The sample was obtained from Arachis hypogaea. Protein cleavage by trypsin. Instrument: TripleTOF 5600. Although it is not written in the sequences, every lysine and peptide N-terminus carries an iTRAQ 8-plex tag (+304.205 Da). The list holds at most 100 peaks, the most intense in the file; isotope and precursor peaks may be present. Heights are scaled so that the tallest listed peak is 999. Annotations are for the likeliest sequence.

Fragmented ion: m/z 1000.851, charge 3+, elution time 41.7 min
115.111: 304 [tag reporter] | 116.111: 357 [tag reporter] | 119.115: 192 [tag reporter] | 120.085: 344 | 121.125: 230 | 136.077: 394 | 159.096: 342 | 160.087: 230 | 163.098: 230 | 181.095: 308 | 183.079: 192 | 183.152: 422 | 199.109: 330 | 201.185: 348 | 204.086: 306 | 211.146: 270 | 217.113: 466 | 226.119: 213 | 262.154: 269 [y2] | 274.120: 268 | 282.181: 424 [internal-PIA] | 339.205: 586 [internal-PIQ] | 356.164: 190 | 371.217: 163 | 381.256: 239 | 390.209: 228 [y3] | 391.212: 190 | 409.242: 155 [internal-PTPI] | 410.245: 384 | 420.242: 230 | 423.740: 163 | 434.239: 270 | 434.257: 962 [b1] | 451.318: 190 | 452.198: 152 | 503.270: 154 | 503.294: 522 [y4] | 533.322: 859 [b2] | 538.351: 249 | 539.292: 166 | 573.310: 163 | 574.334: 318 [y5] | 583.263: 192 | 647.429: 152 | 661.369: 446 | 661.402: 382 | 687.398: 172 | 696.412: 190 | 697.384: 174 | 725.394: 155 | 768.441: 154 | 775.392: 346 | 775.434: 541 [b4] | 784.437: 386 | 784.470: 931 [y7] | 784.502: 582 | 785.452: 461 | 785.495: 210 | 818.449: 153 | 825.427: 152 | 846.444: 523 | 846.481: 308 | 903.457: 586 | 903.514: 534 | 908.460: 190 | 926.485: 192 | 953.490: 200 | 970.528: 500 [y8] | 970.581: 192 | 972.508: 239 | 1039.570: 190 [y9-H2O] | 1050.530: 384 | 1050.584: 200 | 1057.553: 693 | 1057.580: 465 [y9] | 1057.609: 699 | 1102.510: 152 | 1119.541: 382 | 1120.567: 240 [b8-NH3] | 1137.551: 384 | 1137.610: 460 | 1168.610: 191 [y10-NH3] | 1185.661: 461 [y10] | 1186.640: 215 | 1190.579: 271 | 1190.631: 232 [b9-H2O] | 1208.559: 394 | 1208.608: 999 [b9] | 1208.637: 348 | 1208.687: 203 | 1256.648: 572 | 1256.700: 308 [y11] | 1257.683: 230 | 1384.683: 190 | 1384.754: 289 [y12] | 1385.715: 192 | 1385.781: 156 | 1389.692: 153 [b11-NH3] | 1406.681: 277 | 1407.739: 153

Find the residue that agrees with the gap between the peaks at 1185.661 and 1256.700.
That is a gap of 71.039, so it matches alanine (A) (residue mass 71.037).

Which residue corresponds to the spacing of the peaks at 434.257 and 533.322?
The gap equals 99.065 and corresponds to valine (V), which has a residue mass of 99.068.

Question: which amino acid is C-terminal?
Arginine (R).

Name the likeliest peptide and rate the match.
EVQNAGFSAPTPIQAQSWPIALQSR
Confidence: 99%

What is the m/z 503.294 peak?
The peak at m/z 503.294 comes from y4, that is, the last 4 residues (LQSR), charge 1+.